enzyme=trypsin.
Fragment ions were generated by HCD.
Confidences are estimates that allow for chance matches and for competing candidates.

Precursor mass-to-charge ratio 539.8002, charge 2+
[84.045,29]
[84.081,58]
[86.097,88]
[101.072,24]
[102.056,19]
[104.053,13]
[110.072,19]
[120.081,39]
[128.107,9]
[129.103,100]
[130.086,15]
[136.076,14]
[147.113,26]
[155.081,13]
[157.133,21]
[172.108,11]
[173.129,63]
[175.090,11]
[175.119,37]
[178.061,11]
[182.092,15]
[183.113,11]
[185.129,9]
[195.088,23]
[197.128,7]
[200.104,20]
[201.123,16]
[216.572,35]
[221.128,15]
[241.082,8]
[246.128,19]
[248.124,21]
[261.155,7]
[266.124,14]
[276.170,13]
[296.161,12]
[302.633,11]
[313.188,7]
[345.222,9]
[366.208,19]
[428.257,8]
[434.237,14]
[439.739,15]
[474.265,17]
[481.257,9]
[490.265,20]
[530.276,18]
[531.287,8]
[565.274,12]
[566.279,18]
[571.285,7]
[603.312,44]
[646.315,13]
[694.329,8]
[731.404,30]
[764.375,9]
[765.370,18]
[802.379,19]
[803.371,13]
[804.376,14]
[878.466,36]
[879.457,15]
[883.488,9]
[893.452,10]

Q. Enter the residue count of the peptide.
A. Number of residues: 9.

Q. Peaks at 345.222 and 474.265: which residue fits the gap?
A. The match is glutamate (E): gap 129.043, residue mass 129.043.

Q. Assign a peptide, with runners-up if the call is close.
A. {"VTFKEEGLR": "99%"}

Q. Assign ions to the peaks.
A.
- imm. E-H2O, 84.05
- imm. K-NH3, 84.08
- imm. L/I, 86.10
- imm. E, 102.06
- imm. F, 120.08
- a2, 173.13
- y1, 175.12
- b2-H2O, 183.11
- b2, 201.12
- y3, 345.22
- y6(2+), 366.21
- y7(2+), 439.74
- y4, 474.27
- y8-H2O(2+), 481.26
- y8(2+), 490.27
- precursor-NH3(2+), 531.29
- y5, 603.31
- y6, 731.40
- y7, 878.47

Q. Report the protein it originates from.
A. Voltage dependent calcium channel (EmuJ_000137900, A0A077RF79), residues 61 to 69.

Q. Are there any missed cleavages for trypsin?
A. 1 in total, after K4.

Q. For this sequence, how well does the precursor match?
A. Against the calculated m/z of 539.7982, the error is +3.7 ppm.

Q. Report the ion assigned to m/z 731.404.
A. mz=731.404; ion=y6; description=the last 6 residues (KEEGLR), charge 1+